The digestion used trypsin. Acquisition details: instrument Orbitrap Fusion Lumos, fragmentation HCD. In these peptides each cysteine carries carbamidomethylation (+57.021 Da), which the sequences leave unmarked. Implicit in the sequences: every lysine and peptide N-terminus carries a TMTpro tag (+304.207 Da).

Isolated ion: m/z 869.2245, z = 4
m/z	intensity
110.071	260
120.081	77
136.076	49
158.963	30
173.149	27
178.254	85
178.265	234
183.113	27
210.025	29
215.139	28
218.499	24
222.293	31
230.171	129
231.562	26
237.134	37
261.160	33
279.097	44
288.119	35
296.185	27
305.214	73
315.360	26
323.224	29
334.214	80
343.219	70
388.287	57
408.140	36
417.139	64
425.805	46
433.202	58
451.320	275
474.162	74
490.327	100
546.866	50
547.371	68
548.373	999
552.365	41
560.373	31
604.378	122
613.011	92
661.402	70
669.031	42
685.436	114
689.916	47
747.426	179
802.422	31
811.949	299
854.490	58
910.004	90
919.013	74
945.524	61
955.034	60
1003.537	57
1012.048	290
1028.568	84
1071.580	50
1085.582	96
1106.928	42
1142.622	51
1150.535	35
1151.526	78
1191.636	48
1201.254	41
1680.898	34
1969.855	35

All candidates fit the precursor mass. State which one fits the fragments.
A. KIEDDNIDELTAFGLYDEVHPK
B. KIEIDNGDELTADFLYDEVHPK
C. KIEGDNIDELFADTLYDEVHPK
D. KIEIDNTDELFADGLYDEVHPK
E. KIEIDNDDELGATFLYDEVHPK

KIEIDNGDELTADFLYDEVHPK (B). Matched b and y ion counts: 10 for A, 17 for B, 12 for C, 12 for D and 14 for E.

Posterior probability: 99%
Peak labels: imm(H) = 110.071 | imm(F) = 120.081 | imm(Y) = 136.076 | int(LT) = 215.139 | int(VH) = 237.134 | int(FL) = 261.160 | int(YD) = 279.097 | int(TAD) = 288.119 | tag ion = 305.214 | y(3)(2+) = 343.219 | int(YDE) = 408.140 | b(2)(2+) = 425.805 | y(1) = 451.320 | b(3)(2+) = 490.327 | b(4)(2+) = 546.866 | b(4)(2+) isotope = 547.371 | y(2) = 548.373 | b(5)(2+) = 604.378 | b(6)(2+) = 661.402 | y(3) = 685.436 | b(7)(2+) = 689.916 | b(8)(2+) = 747.426 | b(9)(2+) = 811.949 | b(11)-H2O(2+) = 910.004 | b(11)(2+) = 919.013 | b(12)-H2O(2+) = 945.524 | b(13)-NH3(2+) = 1003.537 | b(13)(2+) = 1012.048 | y(6) = 1028.568 | b(14)(2+) = 1085.582 | y(7) = 1191.636